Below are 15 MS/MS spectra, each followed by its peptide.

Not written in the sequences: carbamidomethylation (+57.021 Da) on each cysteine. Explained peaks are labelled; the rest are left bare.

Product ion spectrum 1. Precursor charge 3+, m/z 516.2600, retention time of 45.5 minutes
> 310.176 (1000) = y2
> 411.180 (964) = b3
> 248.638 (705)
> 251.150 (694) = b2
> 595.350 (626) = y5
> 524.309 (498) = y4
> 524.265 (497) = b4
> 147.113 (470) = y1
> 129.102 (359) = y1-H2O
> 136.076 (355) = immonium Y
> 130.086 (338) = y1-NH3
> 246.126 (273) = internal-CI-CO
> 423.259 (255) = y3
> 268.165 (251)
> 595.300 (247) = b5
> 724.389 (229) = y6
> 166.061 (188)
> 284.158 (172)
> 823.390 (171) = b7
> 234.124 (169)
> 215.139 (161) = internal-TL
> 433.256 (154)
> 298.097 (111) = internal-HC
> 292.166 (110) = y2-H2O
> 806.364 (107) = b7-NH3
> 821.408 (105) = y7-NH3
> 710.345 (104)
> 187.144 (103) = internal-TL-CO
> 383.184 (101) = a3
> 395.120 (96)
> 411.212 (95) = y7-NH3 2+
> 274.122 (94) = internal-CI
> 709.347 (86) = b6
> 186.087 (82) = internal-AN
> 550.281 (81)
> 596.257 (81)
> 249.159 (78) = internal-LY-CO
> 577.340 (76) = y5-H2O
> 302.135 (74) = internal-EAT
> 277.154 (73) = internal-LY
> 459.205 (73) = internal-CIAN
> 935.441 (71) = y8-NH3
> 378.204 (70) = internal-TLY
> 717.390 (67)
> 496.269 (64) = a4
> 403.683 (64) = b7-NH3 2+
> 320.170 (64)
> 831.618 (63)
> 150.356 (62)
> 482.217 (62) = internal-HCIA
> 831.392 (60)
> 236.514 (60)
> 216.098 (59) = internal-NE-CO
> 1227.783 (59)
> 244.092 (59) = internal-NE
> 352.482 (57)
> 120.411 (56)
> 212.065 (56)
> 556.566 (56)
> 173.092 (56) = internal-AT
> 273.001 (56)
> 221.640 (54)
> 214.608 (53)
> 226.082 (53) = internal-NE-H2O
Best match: IHCIANNEATLYK (prob. 99%)
Mods: only the fixed ones
Share of listed intensity explained: 76%
Observed mass: 1545.758 Da

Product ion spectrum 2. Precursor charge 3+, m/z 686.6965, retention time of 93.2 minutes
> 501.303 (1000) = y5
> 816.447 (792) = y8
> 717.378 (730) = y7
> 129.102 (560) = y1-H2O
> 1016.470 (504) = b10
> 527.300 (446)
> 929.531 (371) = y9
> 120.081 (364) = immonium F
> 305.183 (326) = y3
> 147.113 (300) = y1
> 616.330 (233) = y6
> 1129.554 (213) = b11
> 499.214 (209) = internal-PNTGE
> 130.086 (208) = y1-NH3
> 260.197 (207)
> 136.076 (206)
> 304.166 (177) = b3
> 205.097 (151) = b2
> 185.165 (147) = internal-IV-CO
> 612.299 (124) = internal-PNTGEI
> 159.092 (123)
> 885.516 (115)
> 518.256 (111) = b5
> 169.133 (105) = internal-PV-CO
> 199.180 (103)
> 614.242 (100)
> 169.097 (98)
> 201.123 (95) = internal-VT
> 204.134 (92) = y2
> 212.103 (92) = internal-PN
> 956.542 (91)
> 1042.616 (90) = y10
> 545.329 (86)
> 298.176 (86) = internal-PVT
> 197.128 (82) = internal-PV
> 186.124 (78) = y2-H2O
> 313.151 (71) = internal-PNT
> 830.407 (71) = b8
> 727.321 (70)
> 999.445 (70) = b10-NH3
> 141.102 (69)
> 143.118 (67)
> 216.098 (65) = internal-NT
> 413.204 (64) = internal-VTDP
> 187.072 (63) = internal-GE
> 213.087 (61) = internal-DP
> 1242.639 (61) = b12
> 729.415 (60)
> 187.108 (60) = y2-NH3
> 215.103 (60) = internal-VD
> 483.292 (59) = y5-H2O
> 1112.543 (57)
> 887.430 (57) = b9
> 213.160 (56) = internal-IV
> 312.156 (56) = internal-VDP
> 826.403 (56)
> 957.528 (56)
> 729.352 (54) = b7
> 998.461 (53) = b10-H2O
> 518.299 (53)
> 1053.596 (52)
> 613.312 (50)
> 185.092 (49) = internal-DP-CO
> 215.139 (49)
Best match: FGVVDPNTGEIIVTDPVTGK (prob. 99%)
Mods: none
Share of listed intensity explained: 79%
Observed mass: 2057.068 Da

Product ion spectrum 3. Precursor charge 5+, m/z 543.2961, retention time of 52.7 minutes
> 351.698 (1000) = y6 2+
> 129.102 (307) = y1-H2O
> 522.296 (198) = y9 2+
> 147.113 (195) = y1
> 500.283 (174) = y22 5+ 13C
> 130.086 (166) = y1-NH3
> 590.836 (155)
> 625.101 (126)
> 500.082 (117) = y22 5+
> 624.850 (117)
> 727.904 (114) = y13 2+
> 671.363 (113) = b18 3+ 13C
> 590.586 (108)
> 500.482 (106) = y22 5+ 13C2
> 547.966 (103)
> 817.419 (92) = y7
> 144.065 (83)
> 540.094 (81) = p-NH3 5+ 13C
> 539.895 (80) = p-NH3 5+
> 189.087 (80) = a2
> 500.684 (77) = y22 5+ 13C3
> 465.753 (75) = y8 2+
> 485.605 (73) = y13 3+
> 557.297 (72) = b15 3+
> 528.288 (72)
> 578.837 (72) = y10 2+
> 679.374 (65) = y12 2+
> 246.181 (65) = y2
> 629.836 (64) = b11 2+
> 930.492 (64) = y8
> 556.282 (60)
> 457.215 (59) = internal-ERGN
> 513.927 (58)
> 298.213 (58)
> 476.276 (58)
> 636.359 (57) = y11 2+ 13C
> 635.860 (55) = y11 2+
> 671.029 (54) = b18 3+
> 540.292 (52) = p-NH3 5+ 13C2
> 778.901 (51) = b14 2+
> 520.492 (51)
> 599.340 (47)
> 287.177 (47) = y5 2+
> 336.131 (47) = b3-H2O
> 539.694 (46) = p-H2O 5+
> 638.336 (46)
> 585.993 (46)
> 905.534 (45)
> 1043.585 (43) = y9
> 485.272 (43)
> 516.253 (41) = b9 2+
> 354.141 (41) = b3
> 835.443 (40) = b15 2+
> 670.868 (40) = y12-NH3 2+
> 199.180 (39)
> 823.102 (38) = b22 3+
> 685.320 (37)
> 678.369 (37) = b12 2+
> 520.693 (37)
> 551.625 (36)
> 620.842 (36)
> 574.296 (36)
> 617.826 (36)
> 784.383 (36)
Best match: DTHGVIHRDVKPSNILLDERGNVK (prob. 99%)
Mods: none
Share of listed intensity explained: 73%
Observed mass: 2711.444 Da

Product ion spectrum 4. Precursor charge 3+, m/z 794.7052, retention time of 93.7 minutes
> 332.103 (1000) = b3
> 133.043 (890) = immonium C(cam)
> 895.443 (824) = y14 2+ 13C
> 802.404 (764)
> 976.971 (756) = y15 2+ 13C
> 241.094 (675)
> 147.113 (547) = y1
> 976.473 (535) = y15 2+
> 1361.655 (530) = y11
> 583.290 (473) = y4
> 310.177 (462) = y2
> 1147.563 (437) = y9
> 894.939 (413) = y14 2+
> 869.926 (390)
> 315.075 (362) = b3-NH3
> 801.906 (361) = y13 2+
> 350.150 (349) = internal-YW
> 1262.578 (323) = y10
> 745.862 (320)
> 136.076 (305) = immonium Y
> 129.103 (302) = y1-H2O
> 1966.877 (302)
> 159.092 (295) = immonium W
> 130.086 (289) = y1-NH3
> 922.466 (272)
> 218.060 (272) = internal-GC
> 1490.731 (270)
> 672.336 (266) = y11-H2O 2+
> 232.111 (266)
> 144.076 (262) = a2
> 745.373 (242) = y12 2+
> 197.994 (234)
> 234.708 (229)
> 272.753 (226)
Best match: NGCVYWLQVDHEANLCLYK (prob. 99%)
Mods: only the fixed ones
Share of listed intensity explained: 73%
Observed mass: 2381.094 Da

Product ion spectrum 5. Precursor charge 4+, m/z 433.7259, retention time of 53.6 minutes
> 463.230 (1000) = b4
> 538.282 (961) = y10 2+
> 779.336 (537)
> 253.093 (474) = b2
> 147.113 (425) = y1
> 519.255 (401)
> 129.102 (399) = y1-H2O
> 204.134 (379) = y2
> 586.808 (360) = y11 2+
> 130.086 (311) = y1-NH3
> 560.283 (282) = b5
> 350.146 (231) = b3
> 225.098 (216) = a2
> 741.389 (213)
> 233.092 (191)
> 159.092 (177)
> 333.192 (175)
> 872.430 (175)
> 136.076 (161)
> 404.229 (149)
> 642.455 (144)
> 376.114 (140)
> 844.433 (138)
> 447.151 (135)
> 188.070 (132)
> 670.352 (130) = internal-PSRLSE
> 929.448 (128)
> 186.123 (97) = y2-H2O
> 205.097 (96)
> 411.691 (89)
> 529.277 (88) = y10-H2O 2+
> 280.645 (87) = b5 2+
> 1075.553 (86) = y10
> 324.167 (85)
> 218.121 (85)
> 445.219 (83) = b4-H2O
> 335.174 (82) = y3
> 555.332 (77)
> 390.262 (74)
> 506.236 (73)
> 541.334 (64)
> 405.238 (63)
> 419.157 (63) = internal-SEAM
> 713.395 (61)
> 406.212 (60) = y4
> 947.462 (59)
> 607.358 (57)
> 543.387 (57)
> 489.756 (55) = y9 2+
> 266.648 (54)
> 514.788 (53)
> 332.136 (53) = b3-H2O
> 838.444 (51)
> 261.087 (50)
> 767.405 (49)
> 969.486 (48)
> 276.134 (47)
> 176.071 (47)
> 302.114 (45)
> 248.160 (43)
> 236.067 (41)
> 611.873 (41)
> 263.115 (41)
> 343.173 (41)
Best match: DHPLPPPSRLSEAMGK (prob. 99%)
Mods: none
Share of listed intensity explained: 56%
Observed mass: 1730.874 Da

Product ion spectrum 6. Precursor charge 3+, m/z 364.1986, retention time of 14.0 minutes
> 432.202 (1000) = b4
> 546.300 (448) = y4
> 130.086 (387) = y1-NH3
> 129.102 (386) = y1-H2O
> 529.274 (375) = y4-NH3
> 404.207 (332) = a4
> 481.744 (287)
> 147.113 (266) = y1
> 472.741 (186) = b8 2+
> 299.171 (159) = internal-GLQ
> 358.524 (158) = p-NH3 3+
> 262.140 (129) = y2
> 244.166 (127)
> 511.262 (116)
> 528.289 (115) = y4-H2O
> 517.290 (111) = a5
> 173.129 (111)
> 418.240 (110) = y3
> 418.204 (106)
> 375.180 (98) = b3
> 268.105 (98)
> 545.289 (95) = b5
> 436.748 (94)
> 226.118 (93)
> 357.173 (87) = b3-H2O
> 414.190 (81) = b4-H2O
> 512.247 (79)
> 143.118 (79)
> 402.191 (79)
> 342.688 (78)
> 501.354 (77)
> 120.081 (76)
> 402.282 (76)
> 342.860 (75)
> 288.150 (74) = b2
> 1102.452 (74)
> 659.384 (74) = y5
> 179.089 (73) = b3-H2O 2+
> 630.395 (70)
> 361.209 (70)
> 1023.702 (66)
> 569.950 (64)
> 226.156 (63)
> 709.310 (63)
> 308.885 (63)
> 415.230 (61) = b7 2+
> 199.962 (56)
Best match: RMSGLQRDK (prob. 99%)
Mods: none
Share of listed intensity explained: 68%
Observed mass: 1089.574 Da

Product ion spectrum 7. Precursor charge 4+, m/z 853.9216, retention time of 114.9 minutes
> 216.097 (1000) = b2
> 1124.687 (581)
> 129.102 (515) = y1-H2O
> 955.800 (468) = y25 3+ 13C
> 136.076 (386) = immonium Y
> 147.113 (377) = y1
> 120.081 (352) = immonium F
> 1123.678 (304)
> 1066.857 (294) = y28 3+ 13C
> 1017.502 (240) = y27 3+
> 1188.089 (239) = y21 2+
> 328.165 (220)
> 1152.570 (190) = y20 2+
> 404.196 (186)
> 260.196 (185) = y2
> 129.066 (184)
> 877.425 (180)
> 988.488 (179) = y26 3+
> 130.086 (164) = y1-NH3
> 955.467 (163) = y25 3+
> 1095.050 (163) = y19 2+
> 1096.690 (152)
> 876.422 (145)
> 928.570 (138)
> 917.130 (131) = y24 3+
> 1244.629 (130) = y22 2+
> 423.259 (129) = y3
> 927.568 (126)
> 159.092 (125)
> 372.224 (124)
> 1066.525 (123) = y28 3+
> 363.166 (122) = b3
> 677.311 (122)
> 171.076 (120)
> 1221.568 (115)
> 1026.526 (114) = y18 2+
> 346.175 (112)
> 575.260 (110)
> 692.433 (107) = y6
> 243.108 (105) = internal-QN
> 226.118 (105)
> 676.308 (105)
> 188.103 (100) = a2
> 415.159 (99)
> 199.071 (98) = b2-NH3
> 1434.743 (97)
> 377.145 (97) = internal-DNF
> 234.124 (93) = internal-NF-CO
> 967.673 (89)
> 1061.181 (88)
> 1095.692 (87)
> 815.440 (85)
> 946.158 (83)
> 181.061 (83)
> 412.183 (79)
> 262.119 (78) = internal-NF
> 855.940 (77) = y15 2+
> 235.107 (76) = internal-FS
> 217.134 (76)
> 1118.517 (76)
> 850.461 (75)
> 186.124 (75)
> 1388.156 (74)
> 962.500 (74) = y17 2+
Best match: TNFSVDNFLADHQNVASLETMRDDLGVYLK (prob. 99%)
Mods: none
Share of listed intensity explained: 60%
Observed mass: 3411.657 Da

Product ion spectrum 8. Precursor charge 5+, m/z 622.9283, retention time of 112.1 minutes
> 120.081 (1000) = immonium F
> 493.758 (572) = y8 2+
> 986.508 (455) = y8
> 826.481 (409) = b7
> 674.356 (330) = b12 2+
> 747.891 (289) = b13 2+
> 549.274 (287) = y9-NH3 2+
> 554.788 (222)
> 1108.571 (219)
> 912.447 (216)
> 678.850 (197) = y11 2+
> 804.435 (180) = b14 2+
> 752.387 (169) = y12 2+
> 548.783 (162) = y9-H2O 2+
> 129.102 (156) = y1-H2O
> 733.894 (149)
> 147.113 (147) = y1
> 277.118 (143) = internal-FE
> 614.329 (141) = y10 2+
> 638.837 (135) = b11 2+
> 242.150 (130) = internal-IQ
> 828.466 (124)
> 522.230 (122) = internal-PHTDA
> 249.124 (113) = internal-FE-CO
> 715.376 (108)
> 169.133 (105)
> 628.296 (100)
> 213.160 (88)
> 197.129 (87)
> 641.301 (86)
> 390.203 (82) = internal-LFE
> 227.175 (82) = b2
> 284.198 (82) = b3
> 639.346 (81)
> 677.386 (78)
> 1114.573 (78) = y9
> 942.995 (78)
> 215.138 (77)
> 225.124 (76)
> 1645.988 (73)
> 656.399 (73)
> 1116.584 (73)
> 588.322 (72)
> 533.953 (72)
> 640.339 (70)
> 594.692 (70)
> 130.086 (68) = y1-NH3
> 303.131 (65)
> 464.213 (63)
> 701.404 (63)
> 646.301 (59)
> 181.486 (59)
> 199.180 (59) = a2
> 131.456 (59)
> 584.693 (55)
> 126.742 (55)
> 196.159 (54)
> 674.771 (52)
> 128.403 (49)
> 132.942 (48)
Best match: ILGLKWDPHTDAFLFEIQPLDRPCTK (prob. 90%)
Mods: only the fixed ones
Share of listed intensity explained: 64%
Observed mass: 3109.605 Da

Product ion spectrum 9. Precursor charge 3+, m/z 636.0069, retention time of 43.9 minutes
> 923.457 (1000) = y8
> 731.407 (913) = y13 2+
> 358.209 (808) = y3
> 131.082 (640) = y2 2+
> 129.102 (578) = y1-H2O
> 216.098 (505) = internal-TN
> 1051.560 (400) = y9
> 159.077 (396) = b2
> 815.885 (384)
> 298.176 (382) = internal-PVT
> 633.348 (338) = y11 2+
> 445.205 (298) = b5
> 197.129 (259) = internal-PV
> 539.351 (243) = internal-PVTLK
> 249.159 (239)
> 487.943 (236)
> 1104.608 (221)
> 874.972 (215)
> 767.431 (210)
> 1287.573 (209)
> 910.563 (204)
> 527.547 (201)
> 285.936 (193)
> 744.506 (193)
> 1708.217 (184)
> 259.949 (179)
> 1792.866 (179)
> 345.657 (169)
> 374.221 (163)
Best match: SATNAPVTLKPQNPEPNK (prob. 90%)
Mods: none
Share of listed intensity explained: 67%
Observed mass: 1904.999 Da

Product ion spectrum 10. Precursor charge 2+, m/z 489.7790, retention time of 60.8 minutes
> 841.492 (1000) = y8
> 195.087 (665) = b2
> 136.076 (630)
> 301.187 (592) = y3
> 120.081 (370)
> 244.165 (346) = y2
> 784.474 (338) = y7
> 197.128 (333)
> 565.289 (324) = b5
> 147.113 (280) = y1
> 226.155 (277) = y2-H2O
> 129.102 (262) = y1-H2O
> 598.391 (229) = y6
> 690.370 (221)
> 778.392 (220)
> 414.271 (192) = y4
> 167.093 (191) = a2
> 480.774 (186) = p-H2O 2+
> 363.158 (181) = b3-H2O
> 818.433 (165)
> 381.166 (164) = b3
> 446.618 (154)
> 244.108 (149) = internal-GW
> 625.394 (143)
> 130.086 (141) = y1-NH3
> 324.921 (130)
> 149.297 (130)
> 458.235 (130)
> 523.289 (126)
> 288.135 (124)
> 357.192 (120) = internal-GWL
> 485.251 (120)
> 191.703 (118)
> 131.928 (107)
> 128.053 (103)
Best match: HGWLALGPK (prob. 99%)
Mods: none
Share of listed intensity explained: 63%
Observed mass: 977.543 Da

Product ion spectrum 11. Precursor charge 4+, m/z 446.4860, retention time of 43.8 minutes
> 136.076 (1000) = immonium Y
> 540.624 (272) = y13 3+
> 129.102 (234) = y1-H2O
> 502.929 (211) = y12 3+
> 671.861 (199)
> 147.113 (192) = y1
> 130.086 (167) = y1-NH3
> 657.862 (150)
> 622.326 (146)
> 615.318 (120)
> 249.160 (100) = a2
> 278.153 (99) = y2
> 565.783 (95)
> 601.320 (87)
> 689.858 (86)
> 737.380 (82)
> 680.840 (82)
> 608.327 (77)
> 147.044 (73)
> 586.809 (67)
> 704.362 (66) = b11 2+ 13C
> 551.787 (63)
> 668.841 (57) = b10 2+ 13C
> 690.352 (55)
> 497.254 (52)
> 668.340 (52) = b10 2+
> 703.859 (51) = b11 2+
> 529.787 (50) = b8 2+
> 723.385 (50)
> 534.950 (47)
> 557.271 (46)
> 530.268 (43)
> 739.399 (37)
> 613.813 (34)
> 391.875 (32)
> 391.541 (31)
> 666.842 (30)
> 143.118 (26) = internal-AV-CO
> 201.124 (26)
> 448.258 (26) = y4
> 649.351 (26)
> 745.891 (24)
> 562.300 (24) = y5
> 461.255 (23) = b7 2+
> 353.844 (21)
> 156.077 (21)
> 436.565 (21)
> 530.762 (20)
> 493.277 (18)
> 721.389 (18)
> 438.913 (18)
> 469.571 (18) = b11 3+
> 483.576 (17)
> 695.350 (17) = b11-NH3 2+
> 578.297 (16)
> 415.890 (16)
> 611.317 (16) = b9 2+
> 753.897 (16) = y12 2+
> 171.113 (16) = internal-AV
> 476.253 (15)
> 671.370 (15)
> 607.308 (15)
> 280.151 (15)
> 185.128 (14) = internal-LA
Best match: YLARFNRHYNAVMK (prob. 99%)
Mods: none
Share of listed intensity explained: 57%
Observed mass: 1781.915 Da

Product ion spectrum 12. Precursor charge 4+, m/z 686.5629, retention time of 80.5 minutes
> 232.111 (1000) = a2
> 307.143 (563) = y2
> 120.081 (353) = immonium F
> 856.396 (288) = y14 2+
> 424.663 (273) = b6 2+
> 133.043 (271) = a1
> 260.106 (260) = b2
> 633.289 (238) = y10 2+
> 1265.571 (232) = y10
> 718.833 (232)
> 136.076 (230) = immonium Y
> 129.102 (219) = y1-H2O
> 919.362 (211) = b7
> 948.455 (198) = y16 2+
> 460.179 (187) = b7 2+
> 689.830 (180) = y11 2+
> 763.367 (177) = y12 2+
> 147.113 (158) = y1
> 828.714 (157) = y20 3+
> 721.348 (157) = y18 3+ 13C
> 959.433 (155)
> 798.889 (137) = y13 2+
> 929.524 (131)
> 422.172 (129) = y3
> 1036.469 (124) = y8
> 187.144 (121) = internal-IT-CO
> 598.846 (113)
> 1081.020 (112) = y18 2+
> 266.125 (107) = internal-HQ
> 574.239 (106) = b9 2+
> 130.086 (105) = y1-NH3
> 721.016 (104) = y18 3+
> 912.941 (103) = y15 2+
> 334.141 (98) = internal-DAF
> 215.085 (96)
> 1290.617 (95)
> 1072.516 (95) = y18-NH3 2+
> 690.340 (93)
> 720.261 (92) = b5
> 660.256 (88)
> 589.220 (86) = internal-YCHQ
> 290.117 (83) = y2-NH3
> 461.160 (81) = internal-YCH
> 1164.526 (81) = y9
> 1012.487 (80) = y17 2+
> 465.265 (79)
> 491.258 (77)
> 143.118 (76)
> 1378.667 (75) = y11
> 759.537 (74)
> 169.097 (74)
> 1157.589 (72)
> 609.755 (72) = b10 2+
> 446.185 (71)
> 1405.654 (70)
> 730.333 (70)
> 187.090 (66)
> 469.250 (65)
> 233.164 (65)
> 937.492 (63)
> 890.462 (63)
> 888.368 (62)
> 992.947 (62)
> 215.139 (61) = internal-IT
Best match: CVYCHQAIDAFITQGQRCIDCK (prob. 99%)
Mods: only the fixed ones
Share of listed intensity explained: 78%
Observed mass: 2742.222 Da

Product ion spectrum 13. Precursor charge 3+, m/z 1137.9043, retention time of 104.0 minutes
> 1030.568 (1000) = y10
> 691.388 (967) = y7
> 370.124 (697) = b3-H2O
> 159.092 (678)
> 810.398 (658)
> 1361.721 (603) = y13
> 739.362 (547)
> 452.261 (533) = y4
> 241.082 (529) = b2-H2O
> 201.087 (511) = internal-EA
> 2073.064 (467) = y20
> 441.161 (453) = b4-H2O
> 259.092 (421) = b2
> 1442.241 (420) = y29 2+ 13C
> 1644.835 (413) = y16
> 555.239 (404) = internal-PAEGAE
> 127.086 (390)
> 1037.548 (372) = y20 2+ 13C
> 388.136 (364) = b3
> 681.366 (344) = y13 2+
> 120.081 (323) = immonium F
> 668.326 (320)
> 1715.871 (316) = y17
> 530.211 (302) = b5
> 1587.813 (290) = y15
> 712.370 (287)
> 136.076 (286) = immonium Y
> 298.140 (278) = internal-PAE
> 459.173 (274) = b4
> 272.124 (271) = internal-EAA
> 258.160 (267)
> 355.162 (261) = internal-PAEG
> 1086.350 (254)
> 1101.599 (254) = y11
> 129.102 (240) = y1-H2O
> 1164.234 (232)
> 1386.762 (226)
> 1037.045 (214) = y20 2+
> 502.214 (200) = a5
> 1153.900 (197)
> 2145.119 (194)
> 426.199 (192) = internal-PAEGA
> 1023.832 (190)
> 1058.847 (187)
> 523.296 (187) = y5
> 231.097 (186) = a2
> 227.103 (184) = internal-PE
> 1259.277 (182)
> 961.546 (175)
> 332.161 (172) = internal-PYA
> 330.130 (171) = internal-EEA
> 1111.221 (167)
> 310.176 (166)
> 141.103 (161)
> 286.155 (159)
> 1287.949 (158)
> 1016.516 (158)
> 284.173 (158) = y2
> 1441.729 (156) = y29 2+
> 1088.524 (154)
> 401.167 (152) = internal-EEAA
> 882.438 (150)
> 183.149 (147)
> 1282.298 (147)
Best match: EEEAAPAEGAELAAPLFAGPEPYAPLEPAAPAHK (prob. 90%)
Mods: none
Share of listed intensity explained: 67%
Observed mass: 3410.691 Da

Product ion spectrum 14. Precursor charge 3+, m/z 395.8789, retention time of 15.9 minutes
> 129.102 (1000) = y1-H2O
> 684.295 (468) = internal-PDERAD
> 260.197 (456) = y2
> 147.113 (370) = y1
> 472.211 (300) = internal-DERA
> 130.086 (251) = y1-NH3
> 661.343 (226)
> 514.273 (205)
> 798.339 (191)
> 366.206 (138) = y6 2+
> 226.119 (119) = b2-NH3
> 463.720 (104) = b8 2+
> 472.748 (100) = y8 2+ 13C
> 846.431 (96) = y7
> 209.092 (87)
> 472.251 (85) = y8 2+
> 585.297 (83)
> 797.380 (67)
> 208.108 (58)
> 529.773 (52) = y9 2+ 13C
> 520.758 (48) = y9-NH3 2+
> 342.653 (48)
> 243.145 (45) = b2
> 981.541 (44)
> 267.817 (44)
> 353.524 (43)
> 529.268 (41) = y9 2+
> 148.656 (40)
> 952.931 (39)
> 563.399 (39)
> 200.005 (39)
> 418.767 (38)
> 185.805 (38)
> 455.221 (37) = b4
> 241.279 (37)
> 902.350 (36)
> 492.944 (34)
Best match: KNPDERADLK (prob. 99%)
Mods: none
Share of listed intensity explained: 72%
Observed mass: 1184.615 Da

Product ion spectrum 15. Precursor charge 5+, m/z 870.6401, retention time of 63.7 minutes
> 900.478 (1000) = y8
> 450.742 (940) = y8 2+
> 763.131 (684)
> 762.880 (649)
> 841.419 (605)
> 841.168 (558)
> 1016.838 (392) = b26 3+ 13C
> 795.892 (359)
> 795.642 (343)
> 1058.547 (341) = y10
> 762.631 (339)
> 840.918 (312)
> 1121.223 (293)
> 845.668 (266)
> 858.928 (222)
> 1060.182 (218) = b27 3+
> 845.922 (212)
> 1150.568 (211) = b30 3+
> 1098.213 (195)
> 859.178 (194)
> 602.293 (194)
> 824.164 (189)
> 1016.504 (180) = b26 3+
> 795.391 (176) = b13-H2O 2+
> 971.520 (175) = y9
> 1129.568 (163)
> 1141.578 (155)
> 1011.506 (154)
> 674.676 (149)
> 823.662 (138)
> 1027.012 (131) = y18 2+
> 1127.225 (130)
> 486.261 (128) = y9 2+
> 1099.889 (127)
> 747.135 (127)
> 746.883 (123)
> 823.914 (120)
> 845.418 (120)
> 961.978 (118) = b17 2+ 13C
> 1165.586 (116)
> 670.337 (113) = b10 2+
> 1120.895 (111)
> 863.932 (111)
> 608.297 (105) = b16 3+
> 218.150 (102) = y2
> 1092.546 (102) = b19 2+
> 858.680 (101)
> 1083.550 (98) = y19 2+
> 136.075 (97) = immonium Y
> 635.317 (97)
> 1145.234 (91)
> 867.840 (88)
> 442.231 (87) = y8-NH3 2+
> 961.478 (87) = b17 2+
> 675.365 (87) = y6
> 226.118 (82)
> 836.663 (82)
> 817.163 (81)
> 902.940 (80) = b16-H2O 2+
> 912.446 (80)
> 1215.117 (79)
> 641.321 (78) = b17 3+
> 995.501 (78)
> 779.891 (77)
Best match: YHRLM[Oxidation]RVETHPNGGASVVYLHQRDVDMLSAPQQESLAK (prob. 90%)
Mods: oxidation on M5
Share of listed intensity explained: 38%
Observed mass: 4348.164 Da

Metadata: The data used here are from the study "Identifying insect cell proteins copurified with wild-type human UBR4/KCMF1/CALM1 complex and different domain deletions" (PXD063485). The sample is from Trichoplusia ni. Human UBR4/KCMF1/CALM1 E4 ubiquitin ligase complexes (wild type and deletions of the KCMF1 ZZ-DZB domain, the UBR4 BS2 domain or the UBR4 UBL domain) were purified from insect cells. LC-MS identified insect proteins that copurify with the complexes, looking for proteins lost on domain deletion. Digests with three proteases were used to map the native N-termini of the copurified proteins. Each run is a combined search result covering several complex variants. Experimental condition: strain: High Five cells; material: purified recombinant human UBR4/KCMF1/CALM1 complex with copurified insect proteins; extract: HisTrap affinity and size-exclusion purification. Protein cleavage by trypsin. How were the spectra acquired? On Orbitrap Exploris 480, using HCD.